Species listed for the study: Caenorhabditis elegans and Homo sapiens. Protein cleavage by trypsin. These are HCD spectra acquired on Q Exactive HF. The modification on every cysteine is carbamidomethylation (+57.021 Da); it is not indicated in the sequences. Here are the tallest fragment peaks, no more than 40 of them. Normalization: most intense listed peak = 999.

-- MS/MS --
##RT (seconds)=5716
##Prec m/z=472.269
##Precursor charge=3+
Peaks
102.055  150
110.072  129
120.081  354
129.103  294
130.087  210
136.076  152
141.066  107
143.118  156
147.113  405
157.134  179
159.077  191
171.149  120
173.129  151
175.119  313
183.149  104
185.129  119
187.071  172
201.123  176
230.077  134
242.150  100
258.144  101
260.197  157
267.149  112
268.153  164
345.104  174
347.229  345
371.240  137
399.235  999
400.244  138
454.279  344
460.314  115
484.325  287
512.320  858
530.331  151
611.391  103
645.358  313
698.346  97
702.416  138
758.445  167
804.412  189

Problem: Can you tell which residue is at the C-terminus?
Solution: Lysine, symbol K.

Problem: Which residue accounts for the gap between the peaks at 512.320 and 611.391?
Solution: The gap equals 99.071 and corresponds to valine (V), which has a residue mass of 99.068.

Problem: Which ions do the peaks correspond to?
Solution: immonium E (102.055), y1-H2O (129.103), y1-NH3 (130.087), y1 (147.113), y2 (260.197), internal DND (345.104), y3 (347.229), a3 (371.240), b3 (399.235), y4 (460.314), a4 (484.325), b4 (512.320), b5 (611.391), y7 (804.412)

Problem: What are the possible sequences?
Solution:
- RLEIVDNDISLK - 0.99

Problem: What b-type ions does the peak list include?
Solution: b3, b4 and b5.

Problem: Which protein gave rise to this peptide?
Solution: Iron-sulfur clusters transporter ABCB7, mitochondrial (abtm-1, G4SRS5, Caenorhabditis elegans), residues 425 to 436 (not unique: other genes encoding it, 1).